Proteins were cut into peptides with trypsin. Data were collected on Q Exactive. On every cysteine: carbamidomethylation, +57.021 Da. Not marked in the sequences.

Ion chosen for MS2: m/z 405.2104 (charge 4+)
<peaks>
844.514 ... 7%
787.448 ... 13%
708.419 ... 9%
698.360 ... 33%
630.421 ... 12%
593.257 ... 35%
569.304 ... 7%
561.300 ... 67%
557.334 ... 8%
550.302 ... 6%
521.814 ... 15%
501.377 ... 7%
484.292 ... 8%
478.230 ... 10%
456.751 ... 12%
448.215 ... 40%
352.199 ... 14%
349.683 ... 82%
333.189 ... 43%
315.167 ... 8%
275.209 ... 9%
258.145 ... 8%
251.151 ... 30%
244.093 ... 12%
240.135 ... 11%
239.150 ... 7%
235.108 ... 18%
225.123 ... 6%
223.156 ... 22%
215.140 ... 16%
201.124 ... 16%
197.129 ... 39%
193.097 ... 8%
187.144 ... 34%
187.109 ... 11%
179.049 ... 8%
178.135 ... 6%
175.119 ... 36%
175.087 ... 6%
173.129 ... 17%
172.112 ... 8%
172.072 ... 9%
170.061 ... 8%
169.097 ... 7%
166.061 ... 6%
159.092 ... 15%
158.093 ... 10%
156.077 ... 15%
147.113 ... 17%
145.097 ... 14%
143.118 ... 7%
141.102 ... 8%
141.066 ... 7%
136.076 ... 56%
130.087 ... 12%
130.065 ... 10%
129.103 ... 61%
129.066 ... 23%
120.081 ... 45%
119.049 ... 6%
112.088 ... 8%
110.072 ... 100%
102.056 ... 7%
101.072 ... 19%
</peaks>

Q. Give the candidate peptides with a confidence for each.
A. KEGYDITLHLDSAR
Confidence: very strong, 99%

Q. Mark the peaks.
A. [(102.056, "Imm-E"), (110.072, "Imm-H"), (112.088, "Imm-R-NH3"), (136.076, "Imm-Y"), (158.093, "y1-NH3"), (175.119, "y1"), (187.144, "internal-IT-CO"), (197.129, "internal-IT-H2O"), (215.140, "internal-IT"), (223.156, "internal-LH-CO"), (240.135, "b2-H2O"), (251.151, "internal-LH"), (258.145, "b2"), (315.167, "b3"), (333.189, "y3"), (349.683, "y6(2+)"), (352.199, "internal-TLH"), (448.215, "y4"), (456.751, "y8(2+)"), (478.230, "b4"), (561.300, "y5"), (593.257, "b5"), (698.360, "y6")]

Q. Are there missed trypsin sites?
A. 1; cleavage was missed after K1.

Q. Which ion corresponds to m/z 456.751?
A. For m/z 456.751, the assignment is y8(2+): the last 8 residues (TLHLDSAR), charge 2+.

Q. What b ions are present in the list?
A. b2, b3, b4 and b5.